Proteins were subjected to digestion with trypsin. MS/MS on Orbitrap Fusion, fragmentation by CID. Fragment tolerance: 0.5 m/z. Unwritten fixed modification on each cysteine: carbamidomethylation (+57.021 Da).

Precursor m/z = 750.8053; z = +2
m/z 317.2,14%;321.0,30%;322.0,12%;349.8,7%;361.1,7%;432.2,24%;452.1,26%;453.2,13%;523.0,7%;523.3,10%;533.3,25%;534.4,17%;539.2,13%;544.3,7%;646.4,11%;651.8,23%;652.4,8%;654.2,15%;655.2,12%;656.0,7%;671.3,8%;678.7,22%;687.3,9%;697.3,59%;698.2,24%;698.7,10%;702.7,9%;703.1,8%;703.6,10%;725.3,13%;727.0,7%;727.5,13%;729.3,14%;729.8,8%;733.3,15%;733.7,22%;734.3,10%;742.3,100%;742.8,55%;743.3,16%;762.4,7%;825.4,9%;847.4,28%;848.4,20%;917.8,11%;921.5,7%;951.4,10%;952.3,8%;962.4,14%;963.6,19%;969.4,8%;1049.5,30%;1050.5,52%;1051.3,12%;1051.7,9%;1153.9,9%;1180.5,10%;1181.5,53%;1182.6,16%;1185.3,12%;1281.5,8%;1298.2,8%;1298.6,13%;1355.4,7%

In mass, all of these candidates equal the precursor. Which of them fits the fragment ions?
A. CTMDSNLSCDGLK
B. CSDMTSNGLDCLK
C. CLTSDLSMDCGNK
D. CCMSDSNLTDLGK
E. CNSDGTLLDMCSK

D = CCMSDSNLTDLGK.

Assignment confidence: 0.99
Ion assignments:
y3	317.2
b2	321.0
y4	432.2
b3	452.1
y5	533.3
b4	539.2
y6	646.4
b5	654.2
y12 2+	671.3
y8	847.4
y9	962.4
y10	1049.5
y11	1180.5